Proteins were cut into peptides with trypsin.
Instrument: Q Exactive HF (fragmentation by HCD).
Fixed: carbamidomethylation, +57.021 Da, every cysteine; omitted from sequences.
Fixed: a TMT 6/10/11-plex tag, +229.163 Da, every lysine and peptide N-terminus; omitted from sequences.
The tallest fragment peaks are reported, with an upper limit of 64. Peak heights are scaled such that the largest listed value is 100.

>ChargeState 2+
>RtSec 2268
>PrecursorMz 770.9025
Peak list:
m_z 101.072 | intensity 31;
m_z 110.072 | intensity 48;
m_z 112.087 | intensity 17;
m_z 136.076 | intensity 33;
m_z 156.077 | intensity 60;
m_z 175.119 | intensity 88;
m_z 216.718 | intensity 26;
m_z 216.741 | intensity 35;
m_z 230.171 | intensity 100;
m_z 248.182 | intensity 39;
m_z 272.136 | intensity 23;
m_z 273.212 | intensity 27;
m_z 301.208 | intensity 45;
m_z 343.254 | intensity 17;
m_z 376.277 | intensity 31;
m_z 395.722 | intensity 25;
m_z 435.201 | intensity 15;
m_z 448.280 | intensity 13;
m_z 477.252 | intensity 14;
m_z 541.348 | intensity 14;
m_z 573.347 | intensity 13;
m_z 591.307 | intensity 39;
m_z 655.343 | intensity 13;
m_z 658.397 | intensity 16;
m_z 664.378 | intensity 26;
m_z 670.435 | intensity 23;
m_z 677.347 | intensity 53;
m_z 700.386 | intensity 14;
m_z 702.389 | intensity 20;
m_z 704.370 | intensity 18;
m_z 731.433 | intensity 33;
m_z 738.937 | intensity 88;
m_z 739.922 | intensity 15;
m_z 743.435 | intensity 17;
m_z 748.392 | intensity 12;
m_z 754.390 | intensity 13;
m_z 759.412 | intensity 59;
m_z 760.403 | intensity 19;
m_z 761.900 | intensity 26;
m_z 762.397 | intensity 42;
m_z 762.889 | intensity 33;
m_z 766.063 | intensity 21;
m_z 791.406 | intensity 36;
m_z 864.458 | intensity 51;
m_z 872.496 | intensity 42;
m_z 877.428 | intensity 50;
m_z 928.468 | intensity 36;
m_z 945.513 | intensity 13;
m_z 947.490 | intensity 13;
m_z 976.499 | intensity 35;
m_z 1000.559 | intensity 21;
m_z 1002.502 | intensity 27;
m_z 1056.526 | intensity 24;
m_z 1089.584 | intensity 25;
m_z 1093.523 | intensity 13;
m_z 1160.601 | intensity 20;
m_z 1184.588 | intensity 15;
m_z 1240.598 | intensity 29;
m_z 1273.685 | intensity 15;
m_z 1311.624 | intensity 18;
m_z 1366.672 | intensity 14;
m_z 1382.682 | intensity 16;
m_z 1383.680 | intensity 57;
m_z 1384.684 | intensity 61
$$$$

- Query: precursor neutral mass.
  M = (m/z − 1.00728) × 2 = 1539.790 Da.

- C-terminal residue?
  R, arginine.

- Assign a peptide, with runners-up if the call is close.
  AFNDAEVLYNR
Confidence: secure, 99%

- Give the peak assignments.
  175.119: y1, 664.378: y5, 864.458: y7, 1093.523: y9, 1240.598: y10, 301.208: b1, 448.280: b2, 677.347: b4, 748.392: b5, 877.428: b6, 976.499: b7, 1089.584: b8, 1366.672: b10, 272.136: y2-NH3, 435.201: y3-NH3, 273.212: a1, 761.900: precursor-H2O++, 762.397: precursor-NH3++, 112.087: immonium R-NH3, 136.076: immonium Y, 230.171: tag ion

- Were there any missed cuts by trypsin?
  None.

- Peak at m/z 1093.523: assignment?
  For m/z 1093.523, the assignment is y9: the last 9 residues (NDAEVLYNR), charge 1+.

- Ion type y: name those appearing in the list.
  y1, y5, y7, y9 and y10.

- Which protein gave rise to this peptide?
  Structural maintenance of chromosomes protein 6 (Smc6, D4AB26), residues 365 to 375.